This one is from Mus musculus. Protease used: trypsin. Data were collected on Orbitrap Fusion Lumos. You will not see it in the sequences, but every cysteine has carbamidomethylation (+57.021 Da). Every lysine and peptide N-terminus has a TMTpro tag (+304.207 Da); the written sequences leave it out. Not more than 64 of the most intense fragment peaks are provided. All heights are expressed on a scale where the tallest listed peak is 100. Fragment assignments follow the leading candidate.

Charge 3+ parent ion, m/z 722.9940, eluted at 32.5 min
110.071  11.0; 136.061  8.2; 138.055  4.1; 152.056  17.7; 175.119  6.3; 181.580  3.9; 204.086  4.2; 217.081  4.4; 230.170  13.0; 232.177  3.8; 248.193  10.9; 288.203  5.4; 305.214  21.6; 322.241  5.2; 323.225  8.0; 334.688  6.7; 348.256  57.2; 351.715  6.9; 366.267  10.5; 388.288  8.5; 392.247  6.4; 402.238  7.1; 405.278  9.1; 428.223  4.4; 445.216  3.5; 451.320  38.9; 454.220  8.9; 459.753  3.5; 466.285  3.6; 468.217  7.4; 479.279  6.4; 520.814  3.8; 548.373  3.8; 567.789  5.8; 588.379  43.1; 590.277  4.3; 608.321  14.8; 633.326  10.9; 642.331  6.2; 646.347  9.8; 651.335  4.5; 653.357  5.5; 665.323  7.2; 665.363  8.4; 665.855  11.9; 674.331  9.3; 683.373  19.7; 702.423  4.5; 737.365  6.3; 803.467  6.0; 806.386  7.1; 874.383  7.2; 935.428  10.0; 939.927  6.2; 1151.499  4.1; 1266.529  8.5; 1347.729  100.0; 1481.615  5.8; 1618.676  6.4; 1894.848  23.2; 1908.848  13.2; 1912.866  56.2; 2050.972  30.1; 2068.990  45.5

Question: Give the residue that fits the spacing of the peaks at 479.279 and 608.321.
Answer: The gap equals 129.042 and corresponds to glutamate (E), which has a residue mass of 129.043.

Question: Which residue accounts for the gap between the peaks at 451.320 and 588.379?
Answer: Gap: 137.059 | Match: histidine (H) | Residue mass: 137.059

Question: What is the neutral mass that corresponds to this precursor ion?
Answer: It is 2165.960 Da, since (m/z − 1.00728) × 3 gives that value.

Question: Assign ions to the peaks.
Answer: 110.071 -> H immonium; 305.214 -> cleaved tag; 351.715 -> y3 2+; 392.247 -> b1; 402.238 -> y4 2+; 451.320 -> y1; 459.753 -> y5 2+; 479.279 -> b2; 567.789 -> y7 2+; 588.379 -> y2; 608.321 -> b3; 702.423 -> y3; 737.365 -> b4; 803.467 -> y4; 806.386 -> b5-H3PO4; 935.428 -> b6-H3PO4; 1151.499 -> b8-H3PO4; 1266.529 -> b9-H3PO4; 1481.615 -> b11-H3PO4; 1618.676 -> b12-H3PO4

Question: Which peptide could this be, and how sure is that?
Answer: SSEES[Phospho]ESEDTNHK [99%]

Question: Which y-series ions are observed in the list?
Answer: y1, y2, y3, y4, y5 and y7.

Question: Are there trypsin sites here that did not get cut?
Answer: None were missed.

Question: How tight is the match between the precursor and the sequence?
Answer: Compared with the calculated m/z (722.9943), the error amounts to -0.4 ppm.